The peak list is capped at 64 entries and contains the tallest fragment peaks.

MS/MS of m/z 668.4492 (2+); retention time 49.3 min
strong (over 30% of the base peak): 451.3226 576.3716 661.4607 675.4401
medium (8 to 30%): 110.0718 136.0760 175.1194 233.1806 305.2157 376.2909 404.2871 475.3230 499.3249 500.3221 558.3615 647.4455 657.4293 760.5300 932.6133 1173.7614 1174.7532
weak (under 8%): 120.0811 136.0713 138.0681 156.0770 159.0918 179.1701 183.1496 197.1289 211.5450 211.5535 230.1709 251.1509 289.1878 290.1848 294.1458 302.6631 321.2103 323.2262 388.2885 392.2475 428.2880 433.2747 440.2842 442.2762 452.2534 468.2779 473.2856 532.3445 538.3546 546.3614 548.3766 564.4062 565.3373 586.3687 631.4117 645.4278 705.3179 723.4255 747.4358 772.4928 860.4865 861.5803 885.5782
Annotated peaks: 197.13 int(VP), 305.22 tag ion, 376.29 a1, 404.29 b1, 451.32 y1, 475.32 b2, 548.38 a3, 558.36 b3-H2O, 564.41 y2, 576.37 b3, 647.45 a4, 657.43 b4-H2O, 661.46 y3, 675.44 b4, 760.53 y4, 772.49 b5, 861.58 y5, 885.58 b6, 932.61 y6
Match: [TMTpro]-VATVPIK[TMTpro]
Conf.: 99%
PTMs: a TMTpro tag on the N-terminus and a TMTpro tag on K7
Calculated mass: 1334.8783 Da
Precursor error: +4.2 ppm
Matched intensity: 59%
Bond coverage: 6 of 6
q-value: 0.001
Precursor neutral mass: 1334.884 Da
Order not shown by the fragments: none

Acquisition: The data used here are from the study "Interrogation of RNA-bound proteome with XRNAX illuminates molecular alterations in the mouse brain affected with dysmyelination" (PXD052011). Source organism: Mus musculus. The sample: material: whole brain. Proteolytic enzyme: trypsin. Spectra were acquired by HCD fragmentation; the instrument was Q Exactive HF-X.